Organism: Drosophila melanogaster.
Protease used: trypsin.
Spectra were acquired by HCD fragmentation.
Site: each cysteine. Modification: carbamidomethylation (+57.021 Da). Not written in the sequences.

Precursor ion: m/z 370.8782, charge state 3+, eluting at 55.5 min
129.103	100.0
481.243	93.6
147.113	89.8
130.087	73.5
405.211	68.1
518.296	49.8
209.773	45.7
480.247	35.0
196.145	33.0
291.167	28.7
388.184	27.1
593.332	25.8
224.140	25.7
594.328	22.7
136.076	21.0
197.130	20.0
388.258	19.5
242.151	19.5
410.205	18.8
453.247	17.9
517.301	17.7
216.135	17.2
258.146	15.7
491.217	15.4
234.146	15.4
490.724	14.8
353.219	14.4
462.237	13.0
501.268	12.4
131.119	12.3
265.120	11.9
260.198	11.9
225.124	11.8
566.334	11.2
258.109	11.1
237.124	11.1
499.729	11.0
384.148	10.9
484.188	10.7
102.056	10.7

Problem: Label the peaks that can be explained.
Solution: 147.113 y1 +K, 234.146 y2 +S, 291.167 y3 +G, 405.211 y4 +N, 518.296 y5 +L, 216.135 b2 +SK, 480.247 b4 +TY, 593.332 b5 +I, 129.103 y1-H2O, 130.087 y1-NH3, 388.184 y4-NH3, 501.268 y5-NH3, 462.237 b4-H2O, 237.124 internal TY-CO, 265.120 internal TY, 136.076 imm Y

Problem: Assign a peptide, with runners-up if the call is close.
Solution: SKTYILNGSK (confidence 99%)

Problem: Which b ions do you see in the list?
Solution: b2, b4 and b5.

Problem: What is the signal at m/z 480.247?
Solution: That's b4 at m/z 480.247, in other words the first 4 residues (SKTY), charge 1+.

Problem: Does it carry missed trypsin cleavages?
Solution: 1 missed, following K2.